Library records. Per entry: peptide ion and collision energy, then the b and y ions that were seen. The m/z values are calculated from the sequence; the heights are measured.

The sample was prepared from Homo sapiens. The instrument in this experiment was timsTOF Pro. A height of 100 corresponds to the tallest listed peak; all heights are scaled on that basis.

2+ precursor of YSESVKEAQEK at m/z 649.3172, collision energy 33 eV
251.103; 63 [b2],
276.155; 78 [y2],
404.214; 47 [y3],
467.177; 39 [b4],
475.251; 83 [y4],
566.246; 50 [b5],
604.294; 76 [y5],
732.389; 22 [y6],
831.457; 23 [y7],
918.489; 24 [y8],
1022.479; 30 [b9],
1047.532; 33 [y9],
1134.564; 21 [y10],
1151.521; 100 [b10]

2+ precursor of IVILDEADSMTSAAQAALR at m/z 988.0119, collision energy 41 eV
629.373; 59 [y6],
700.410; 75 [y7],
787.442; 28 [y8],
869.461; 39 [b8],
888.490; 69 [y9],
1019.530; 48 [y10],
1106.562; 100 [y11],
1221.589; 65 [y12],
1292.626; 42 [y13]

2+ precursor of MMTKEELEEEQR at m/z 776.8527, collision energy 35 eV
263.088; 58 [b2],
303.178; 100 [y2],
364.136; 93 [b3],
432.220; 10 [y3],
561.263; 13 [y4],
621.273; 46 [b5],
690.305; 48 [y5],
750.316; 41 [b6],
803.389; 35 [y6],
932.432; 79 [y7],
992.443; 21 [b8],
1061.475; 24 [y8],
1121.485; 27 [b9],
1189.570; 34 [y9],
1250.528; 54 [b10],
1290.617; 29 [y10],
1421.658; 60 [y11]

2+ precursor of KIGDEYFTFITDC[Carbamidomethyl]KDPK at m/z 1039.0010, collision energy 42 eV
244.166; 36 [y2],
543.277; 36 [b5],
863.393; 100 [y7],
954.457; 64 [b8],
1214.609; 97 [b10],
1430.684; 61 [b12],
1590.714; 34 [b13]

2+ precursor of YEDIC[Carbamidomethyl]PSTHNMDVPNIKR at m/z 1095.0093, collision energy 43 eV
521.224; 55 [b4],
1086.572; 100 [y9],
1463.557; 93 [b12],
1508.764; 48 [y13],
1562.625; 20 [b13]

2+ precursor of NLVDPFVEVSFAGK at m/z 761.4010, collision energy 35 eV
228.134; 49 [b2],
275.171; 37 [y3],
327.203; 69 [b3],
442.230; 44 [b4],
509.272; 45 [y5],
539.282; 26 [b5],
608.340; 62 [y6],
737.383; 55 [y7],
836.451; 43 [y8],
914.462; 31 [b8],
1013.530; 18 [b9],
1080.572; 100 [y10],
1195.599; 41 [y11],
1294.668; 19 [y12]

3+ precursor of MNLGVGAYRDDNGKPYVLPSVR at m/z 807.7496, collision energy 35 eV
359.175; 7 [b3],
416.196; 14 [b4],
458.272; 60 [y4],
465.774; 78 [y8++],
515.265; 15 [b5],
529.821; 54 [y9++],
558.332; 36 [y10++],
571.356; 20 [y5],
572.286; 26 [b6],
615.354; 61 [y11++],
643.323; 36 [b7],
653.796; 29 [b12++],
670.425; 40 [y6],
672.867; 39 [y12++],
682.307; 30 [b13++],
746.354; 35 [b14++],
794.880; 24 [b15++],
808.431; 100 [y14++],
833.488; 24 [y7],
925.946; 49 [b17++],
930.541; 72 [y8],
953.992; 36 [y17++],
1003.526; 21 [y18++],
1032.037; 98 [y19++],
1077.515; 10 [b10],
1088.579; 38 [y20++],
1124.065; 17 [b21++],
1145.601; 75 [y21++],
1192.542; 16 [b11],
1306.584; 13 [b12],
1363.606; 21 [b13],
1491.701; 27 [b14]

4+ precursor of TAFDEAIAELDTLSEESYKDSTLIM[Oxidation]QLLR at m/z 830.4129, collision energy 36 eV
395.236; 100 [y6++],
502.302; 80 [y8++],
564.230; 93 [b5],
635.267; 71 [b6],
748.351; 36 [b7],
748.911; 45 [y12++],
789.465; 53 [y6],
921.469; 85 [y15++],
948.431; 16 [b9],
1021.527; 38 [y17++],
1395.649; 78 [b25++],
1496.814; 55 [y12]

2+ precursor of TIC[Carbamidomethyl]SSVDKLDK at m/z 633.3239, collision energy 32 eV
215.139; 90 [b2],
262.140; 43 [y2],
375.170; 52 [b3],
375.224; 11 [y3],
462.202; 55 [b4],
503.319; 60 [y4],
549.234; 63 [b5],
618.346; 96 [y5],
648.302; 21 [b6],
717.414; 56 [y6],
804.446; 9 [y7],
891.478; 67 [y8],
1004.508; 19 [b9],
1051.509; 100 [y9],
1119.535; 55 [b10]

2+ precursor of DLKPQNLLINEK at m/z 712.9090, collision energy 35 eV
390.198; 28 [y3],
454.266; 42 [b4],
503.282; 36 [y4],
616.366; 18 [y5],
971.552; 39 [y8],
1035.620; 15 [b9],
1068.605; 100 [y9],
1149.663; 28 [b10],
1278.705; 14 [b11]

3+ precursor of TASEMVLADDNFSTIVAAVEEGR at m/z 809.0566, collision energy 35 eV
389.167; 43 [b4],
490.226; 23 [y4],
520.207; 27 [b5],
589.294; 100 [y5],
619.276; 56 [b6],
660.331; 81 [y6],
731.368; 46 [y7],
732.360; 26 [b7],
830.437; 44 [y8],
943.521; 60 [y9],
1044.568; 10 [y10],
1294.562; 10 [b12]